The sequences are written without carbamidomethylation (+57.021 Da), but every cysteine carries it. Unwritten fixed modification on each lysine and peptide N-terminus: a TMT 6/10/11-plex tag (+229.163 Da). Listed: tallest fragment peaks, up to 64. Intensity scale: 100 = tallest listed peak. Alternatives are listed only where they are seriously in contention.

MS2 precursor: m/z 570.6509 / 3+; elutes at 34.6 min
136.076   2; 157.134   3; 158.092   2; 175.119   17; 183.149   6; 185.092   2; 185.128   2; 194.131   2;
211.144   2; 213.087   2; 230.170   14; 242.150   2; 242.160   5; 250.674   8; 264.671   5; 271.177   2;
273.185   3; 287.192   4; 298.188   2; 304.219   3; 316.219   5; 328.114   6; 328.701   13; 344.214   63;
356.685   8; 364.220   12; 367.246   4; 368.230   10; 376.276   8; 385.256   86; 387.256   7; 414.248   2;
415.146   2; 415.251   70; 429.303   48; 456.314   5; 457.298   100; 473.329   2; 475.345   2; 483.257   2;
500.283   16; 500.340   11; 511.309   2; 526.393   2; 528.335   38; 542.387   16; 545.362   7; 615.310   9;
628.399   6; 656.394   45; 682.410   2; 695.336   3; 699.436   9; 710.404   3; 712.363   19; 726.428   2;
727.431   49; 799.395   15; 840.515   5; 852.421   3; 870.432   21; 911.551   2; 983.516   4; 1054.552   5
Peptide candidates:
1. GQIQALASPDDPIR [99%]
Modifications: only the fixed ones
Molecular formula: C71[13C]4H125N20[15N]O24
Intensity explained: 62%
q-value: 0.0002
Protein match: T-complex 11 like 1 (Tcp11l1, A0A8I5ZPS2)
Neutral mass: 1708.931 Da
Ion assignments: 385.256 is y3 | 415.251 is b2 | 727.431 is b5 | 656.394 is b4 | 528.335 is b3 | 870.432 is y8 | 712.363 is y6 | 175.119 is y1 | 500.283 is y4 | 799.395 is y7 | 230.170 is cleaved tag | 500.340 is a3 | 368.230 is y3-NH3 | 615.310 is y5 | 699.436 is a5 | 356.685 is y6 2+ | 387.256 is a2 | 328.114 is internal PDD | 628.399 is a4 | 183.149 is internal PI-CO | 840.515 is b6 | 1054.552 is y10 | 287.192 is b1 | 983.516 is y9 | 367.246 is y3-H2O | 157.134 is internal AL-CO | 710.404 is b5-NH3 | 852.421 is y8-H2O | 695.336 is y6-NH3 | 211.144 is internal PI | 271.177 is y2-NH3 | 213.087 is internal PD | 511.309 is b3-NH3 | 415.146 is internal SPDD | 185.128 is internal AL | 483.257 is y4-NH3 | 185.092 is internal SP | 911.551 is b7 | 242.150 is internal QI | 158.092 is y1-NH3

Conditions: Origin (species): Rattus norvegicus. The sample: material: whole brain. The digesting enzyme was trypsin. Recorded with HCD fragmentation (instrument: Orbitrap Fusion).